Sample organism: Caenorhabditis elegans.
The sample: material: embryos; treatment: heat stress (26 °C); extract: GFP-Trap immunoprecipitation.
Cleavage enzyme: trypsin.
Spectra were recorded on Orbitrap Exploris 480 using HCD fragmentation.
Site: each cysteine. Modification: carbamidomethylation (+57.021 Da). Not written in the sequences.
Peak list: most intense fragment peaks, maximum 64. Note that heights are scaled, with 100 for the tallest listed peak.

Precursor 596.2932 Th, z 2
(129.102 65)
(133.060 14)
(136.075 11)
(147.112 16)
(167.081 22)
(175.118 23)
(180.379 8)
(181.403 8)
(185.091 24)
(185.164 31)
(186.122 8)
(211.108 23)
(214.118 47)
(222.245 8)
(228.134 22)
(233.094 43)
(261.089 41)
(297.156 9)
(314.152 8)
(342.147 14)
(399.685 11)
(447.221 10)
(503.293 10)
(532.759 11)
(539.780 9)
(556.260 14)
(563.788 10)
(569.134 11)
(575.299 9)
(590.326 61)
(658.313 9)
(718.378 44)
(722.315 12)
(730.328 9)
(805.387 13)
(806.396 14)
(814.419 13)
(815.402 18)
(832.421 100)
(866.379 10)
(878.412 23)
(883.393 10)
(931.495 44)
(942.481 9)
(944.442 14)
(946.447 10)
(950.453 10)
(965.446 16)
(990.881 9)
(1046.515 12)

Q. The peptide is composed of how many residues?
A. Residues: 10.

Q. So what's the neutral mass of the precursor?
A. 1190.572 Da, found by subtracting 1.00728 from the m/z and multiplying the difference by 2.

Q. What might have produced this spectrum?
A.
  EMVNQSTNLR - 99%

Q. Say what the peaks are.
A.
  175.118 y1 +R
  503.293 y4 +TNL
  590.326 y5 +S
  718.378 y6 +Q
  832.421 y7 +N
  931.495 y8 +V
  261.089 b2 +EM
  814.419 y7-H2O
  815.402 y7-NH3
  342.147 b3-H2O
  233.094 a2
  186.122 VN-CO internal
  214.118 VN internal
  228.134 NL internal